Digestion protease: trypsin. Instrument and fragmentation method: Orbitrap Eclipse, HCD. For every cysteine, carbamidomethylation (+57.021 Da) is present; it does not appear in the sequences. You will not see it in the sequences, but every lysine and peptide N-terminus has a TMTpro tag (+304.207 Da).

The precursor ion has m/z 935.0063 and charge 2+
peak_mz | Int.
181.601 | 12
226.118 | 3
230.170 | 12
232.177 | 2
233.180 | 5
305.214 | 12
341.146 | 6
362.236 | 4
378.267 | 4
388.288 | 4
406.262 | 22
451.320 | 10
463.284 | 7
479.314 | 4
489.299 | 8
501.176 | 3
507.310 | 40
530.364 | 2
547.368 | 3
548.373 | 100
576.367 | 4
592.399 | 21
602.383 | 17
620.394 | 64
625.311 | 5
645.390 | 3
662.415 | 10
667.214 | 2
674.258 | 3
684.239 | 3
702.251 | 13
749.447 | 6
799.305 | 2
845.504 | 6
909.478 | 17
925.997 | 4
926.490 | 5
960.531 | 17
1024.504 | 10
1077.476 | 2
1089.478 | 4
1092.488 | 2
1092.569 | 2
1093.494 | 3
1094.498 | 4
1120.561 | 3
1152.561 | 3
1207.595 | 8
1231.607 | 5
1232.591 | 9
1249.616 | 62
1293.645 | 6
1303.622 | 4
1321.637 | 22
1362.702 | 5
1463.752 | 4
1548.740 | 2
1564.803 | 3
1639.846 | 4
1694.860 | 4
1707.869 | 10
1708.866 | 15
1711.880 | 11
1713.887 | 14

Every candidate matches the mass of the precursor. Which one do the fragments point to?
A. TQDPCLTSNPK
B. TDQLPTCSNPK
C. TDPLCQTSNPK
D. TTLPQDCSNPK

TTLPQDCSNPK, labeled D.

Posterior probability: 0.99
Assigned peaks:
mz,ion
226.118,int(PQ)
305.214,tag ion
341.146,int(PQD)
378.267,a1
406.262,b1
451.320,y1
479.314,a2
489.299,b2-H2O
501.176,int(PQDC)
507.310,b2
530.364,y2-H2O
548.373,y2
592.399,a3
602.383,b3-H2O
620.394,b3
625.311,y8(2+)
645.390,y3-NH3
662.415,y3
702.251,int(PQDCSN)
749.447,y4
845.504,b5
909.478,y5
925.997,prec-H2O(2+)
926.490,prec-NH3(2+)
960.531,b6
1024.504,y6
1092.569,a7
1120.561,b7
1152.561,y7
1207.595,b8
1231.607,y8-H2O
1232.591,y8-NH3
1249.616,y8
1293.645,a9
1303.622,b9-H2O
1321.637,b9
1362.702,y9
1463.752,y10